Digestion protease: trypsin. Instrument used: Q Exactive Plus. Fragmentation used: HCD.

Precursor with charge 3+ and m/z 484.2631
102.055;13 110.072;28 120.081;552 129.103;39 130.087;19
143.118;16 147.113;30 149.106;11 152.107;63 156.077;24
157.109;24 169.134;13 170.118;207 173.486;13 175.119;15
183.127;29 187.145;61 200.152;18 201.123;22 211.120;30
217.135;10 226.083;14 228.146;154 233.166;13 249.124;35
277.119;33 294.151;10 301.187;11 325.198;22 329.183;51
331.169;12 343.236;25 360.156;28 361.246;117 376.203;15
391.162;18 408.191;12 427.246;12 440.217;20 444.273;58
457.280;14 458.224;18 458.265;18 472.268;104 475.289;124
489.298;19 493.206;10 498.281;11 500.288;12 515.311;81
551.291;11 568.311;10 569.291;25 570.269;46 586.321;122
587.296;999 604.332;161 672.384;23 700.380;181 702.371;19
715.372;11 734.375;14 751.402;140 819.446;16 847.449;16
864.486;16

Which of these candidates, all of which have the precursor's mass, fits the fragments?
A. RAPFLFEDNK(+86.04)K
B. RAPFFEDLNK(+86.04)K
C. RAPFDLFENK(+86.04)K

C (RAPFDLFENK(+86.04)K). The b and y ion matches total 6 for A, 6 for B and 14 for C.

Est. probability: 0.90
Peak annotations: E immonium = 102.06, F immonium = 120.08, y1-H2O = 129.10, y1-NH3 = 130.09, y1 = 147.11, a2 = 200.15, b2-NH3 = 211.12, b2 = 228.15, internal FE-CO = 249.12, internal FE = 277.12, b5 2+ = 294.15, internal NK(+86.04)-CO = 301.19, b3 = 325.20, internal NK(+86.04) = 329.18, y2-H2O = 343.24, internal PFD = 360.16, y2 = 361.25, y5 2+ = 376.20, internal FEN = 391.16, internal ENK(+86.04)-H2O = 440.22, a4 = 444.27, y3-H2O = 457.28, internal ENK(+86.04) = 458.22, y3-NH3 = 458.27, b4 = 472.27, y3 = 475.29, b5-H2O = 569.29, b5-NH3 = 570.27, y4-H2O = 586.32, b5 = 587.30, y4 = 604.33, a6 = 672.38, b6 = 700.38, y5-NH3 = 734.38, y5 = 751.40, b7 = 847.45, y6 = 864.49